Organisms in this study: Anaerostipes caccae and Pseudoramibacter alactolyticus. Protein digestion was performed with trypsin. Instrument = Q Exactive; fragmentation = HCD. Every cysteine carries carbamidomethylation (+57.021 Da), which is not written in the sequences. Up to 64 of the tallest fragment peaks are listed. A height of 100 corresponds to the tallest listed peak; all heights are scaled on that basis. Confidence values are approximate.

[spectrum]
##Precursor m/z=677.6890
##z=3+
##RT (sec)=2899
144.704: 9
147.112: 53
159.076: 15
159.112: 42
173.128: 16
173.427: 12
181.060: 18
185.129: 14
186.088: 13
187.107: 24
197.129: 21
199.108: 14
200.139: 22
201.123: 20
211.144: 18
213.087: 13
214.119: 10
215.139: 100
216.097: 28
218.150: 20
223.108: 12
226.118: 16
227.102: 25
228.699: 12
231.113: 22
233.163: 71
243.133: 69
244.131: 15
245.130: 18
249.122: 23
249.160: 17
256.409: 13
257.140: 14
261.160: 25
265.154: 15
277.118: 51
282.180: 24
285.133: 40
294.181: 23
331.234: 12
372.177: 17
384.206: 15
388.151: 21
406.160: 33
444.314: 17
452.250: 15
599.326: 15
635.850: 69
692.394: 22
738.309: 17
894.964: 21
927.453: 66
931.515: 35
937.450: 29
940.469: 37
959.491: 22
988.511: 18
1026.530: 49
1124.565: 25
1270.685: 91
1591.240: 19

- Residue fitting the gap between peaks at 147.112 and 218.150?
  The separation is 71.038, consistent with alanine (A) at residue mass 71.037.

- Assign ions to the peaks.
  147.112 y1 +K, 218.150 y2 +A, 331.234 y3 +L, 444.314 y4 +I, 931.515 y8, 1270.685 y11 +PEI, 635.850 y11 2+, 692.394 y12 2+ +L, 894.964 y15 2+ +EFE, 959.491 y16 2+ +E, 243.133 b2 +LE, 372.177 b3 +E, 200.139 y2-H2O, 201.123 y2-NH3, 215.139 a2, 388.151 int(EEF-H2O), 406.160 int(EEF)

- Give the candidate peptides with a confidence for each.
  LEEFELPEIKDDEILAK
Assignment confidence: 99%

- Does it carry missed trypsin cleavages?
  Number missed: 1, directly after K10.

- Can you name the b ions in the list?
  b2 and b3.

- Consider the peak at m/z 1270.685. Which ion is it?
  The peak at m/z 1270.685 comes from y11, that is, the last 11 residues (PEIKDDEILAK), charge 1+.

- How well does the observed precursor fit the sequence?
  Theoretical m/z = 677.6893, thus error = -0.4 ppm.